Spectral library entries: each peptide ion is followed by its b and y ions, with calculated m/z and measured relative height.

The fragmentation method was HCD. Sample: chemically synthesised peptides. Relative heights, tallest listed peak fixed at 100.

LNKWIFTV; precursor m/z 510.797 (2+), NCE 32
m/z 907.504 intensiteit 15 y7 / m/z 903.509 intensiteit 6 b7
m/z 802.461 intensiteit 17 b6 / m/z 793.461 intensiteit 19 y6
m/z 655.393 intensiteit 28 b5 / m/z 542.309 intensiteit 41 b4
m/z 479.286 intensiteit 3 y4 / m/z 366.202 intensiteit 9 y3
m/z 356.229 intensiteit 15 b3 / m/z 228.134 intensiteit 17 b2
m/z 219.134 intensiteit 100 y2 / m/z 118.086 intensiteit 44 y1

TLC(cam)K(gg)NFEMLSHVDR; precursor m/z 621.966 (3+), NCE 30
m/z 1247.584 intensiteit 18 y10 / m/z 1133.541 intensiteit 13 y9
m/z 1007.461 intensiteit 7 b7 / m/z 986.472 intensiteit 21 y8
m/z 881.922 intensiteit 8 y13^2 / m/z 857.430 intensiteit 33 y7
m/z 825.380 intensiteit 100 y12^2 / m/z 745.364 intensiteit 35 y11^2
m/z 726.389 intensiteit 42 y6 / m/z 624.296 intensiteit 29 y10^2
m/z 617.308 intensiteit 5 b4 / m/z 613.305 intensiteit 79 y5
m/z 567.274 intensiteit 13 y9^2 / m/z 526.273 intensiteit 33 y4
m/z 504.234 intensiteit 5 b7^2 / m/z 493.740 intensiteit 9 y8^2
m/z 429.219 intensiteit 16 y7^2 / m/z 389.214 intensiteit 24 y3
m/z 375.170 intensiteit 5 b3 / m/z 363.698 intensiteit 10 y6^2
m/z 307.156 intensiteit 24 y5^2 / m/z 290.146 intensiteit 10 y2
m/z 263.640 intensiteit 18 y4^2 / m/z 215.139 intensiteit 94 b2
m/z 175.119 intensiteit 36 y1

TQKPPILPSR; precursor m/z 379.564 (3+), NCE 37
m/z 779.477 intensiteit 6 y7 / m/z 682.425 intensiteit 11 y6
m/z 665.398 intensiteit 3 b6 / m/z 585.372 intensiteit 5 y5
m/z 552.314 intensiteit 2 b5 / m/z 472.288 intensiteit 30 y4
m/z 455.261 intensiteit 19 b4 / m/z 390.242 intensiteit 6 y7^2
m/z 359.204 intensiteit 100 y3 / m/z 358.208 intensiteit 4 b3
m/z 341.716 intensiteit 5 y6^2 / m/z 276.661 intensiteit 4 b5^2
m/z 262.151 intensiteit 16 y2 / m/z 230.114 intensiteit 14 b2
m/z 228.134 intensiteit 4 b4^2 / m/z 180.106 intensiteit 9 y3^2
m/z 175.119 intensiteit 42 y1

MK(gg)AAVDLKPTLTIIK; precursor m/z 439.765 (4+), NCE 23
m/z 843.439 intensiteit 4 b7 / m/z 785.513 intensiteit 33 y7
m/z 730.355 intensiteit 5 b6 / m/z 691.935 intensiteit 19 y13^2
m/z 656.416 intensiteit 11 y12^2 / m/z 641.863 intensiteit 17 b11^2
m/z 620.897 intensiteit 55 y11^2 / m/z 615.328 intensiteit 10 b5
m/z 585.321 intensiteit 30 b10^2 / m/z 571.363 intensiteit 100 y10^2
m/z 542.338 intensiteit 9 y14^3 / m/z 537.316 intensiteit 3 b14^3
m/z 516.260 intensiteit 37 b4 / m/z 513.850 intensiteit 16 y9^2
m/z 499.622 intensiteit 2 b13^3 / m/z 474.329 intensiteit 32 y4
m/z 461.625 intensiteit 3 y13^3 / m/z 457.308 intensiteit 9 y8^2
m/z 445.223 intensiteit 10 b3 / m/z 437.946 intensiteit 3 y12^3
m/z 414.267 intensiteit 7 y11^3 / m/z 393.260 intensiteit 5 y7^2
m/z 390.550 intensiteit 2 b10^3 / m/z 374.186 intensiteit 8 b2
m/z 373.281 intensiteit 18 y3 / m/z 365.681 intensiteit 4 b6^2
m/z 308.168 intensiteit 2 b5^2 / m/z 294.210 intensiteit 3 y5^2
m/z 260.197 intensiteit 15 y2 / m/z 258.634 intensiteit 8 b4^2
m/z 237.668 intensiteit 12 y4^2 / m/z 223.115 intensiteit 4 b3^2
m/z 187.596 intensiteit 2 b2^2 / m/z 187.144 intensiteit 6 y3^2
m/z 147.113 intensiteit 11 y1

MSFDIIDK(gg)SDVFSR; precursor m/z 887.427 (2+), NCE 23
m/z 1408.707 intensiteit 13 y11 / m/z 1365.635 intensiteit 18 b11
m/z 1293.680 intensiteit 17 y10 / m/z 1266.567 intensiteit 11 b10
m/z 1180.596 intensiteit 98 y9 / m/z 1151.540 intensiteit 9 b9
m/z 1067.512 intensiteit 100 y8 / m/z 1064.508 intensiteit 27 b8
m/z 952.485 intensiteit 35 y7 / m/z 822.370 intensiteit 23 b7
m/z 821.907 intensiteit 21 y13^2 / m/z 778.391 intensiteit 29 y12^2
m/z 710.347 intensiteit 49 y6 / m/z 707.343 intensiteit 27 b6
m/z 704.857 intensiteit 17 y11^2 / m/z 647.344 intensiteit 9 y10^2
m/z 623.315 intensiteit 19 y5 / m/z 594.259 intensiteit 48 b5
m/z 508.288 intensiteit 16 y4 / m/z 481.175 intensiteit 48 b4
m/z 409.219 intensiteit 46 y3 / m/z 262.151 intensiteit 18 y2
m/z 219.080 intensiteit 7 b2 / m/z 175.119 intensiteit 13 y1

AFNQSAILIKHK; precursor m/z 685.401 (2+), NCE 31
m/z 1151.690 intensiteit 35 y10 / m/z 1037.647 intensiteit 28 y9
m/z 958.536 intensiteit 5 b9 / m/z 909.588 intensiteit 100 y8
m/z 845.452 intensiteit 11 b8 / m/z 822.556 intensiteit 61 y7
m/z 751.519 intensiteit 43 y6 / m/z 732.367 intensiteit 12 b7
m/z 649.883 intensiteit 24 y11^2 / m/z 638.435 intensiteit 57 y5
m/z 619.283 intensiteit 11 b6 / m/z 612.348 intensiteit 5 b11^2
m/z 576.348 intensiteit 70 y10^2 / m/z 548.246 intensiteit 14 b5
m/z 525.351 intensiteit 38 y4 / m/z 519.327 intensiteit 7 y9^2
m/z 461.214 intensiteit 14 b4 / m/z 455.298 intensiteit 2 y8^2
m/z 412.267 intensiteit 70 y3 / m/z 333.156 intensiteit 32 b3
m/z 284.172 intensiteit 92 y2 / m/z 219.113 intensiteit 64 b2
m/z 147.113 intensiteit 24 y1

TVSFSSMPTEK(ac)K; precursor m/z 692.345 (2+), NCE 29
m/z 1183.566 intensiteit 100 y10 / m/z 1096.534 intensiteit 22 y9
m/z 949.466 intensiteit 56 y8 / m/z 862.434 intensiteit 30 y7
m/z 775.402 intensiteit 18 y6 / m/z 644.361 intensiteit 89 y5
m/z 547.309 intensiteit 3 y4 / m/z 446.261 intensiteit 4 y3
m/z 317.218 intensiteit 17 y2 / m/z 288.155 intensiteit 17 b3
m/z 201.123 intensiteit 48 b2 / m/z 147.113 intensiteit 5 y1

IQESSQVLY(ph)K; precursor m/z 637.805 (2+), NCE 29
m/z 1161.519 intensiteit 3 y9 / m/z 1033.460 intensiteit 100 y8
m/z 904.418 intensiteit 48 y7 / m/z 885.468 intensiteit 1 b8
m/z 817.386 intensiteit 17 y6 / m/z 772.384 intensiteit 4 b7
m/z 730.354 intensiteit 3 y5 / m/z 602.295 intensiteit 16 y4
m/z 581.263 intensiteit 16 y9^2 / m/z 503.227 intensiteit 33 y3
m/z 458.225 intensiteit 1 b4 / m/z 452.712 intensiteit 3 y7^2
m/z 390.142 intensiteit 27 y2 / m/z 371.193 intensiteit 15 b3
m/z 242.150 intensiteit 60 b2 / m/z 147.113 intensiteit 8 y1

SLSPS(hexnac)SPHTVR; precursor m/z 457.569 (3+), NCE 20
m/z 609.347 intensiteit 4 y5 / m/z 585.791 intensiteit 100 y9^2
m/z 542.275 intensiteit 53 y8^2 / m/z 493.749 intensiteit 2 y7^2
m/z 288.155 intensiteit 23 b3 / m/z 201.123 intensiteit 68 b2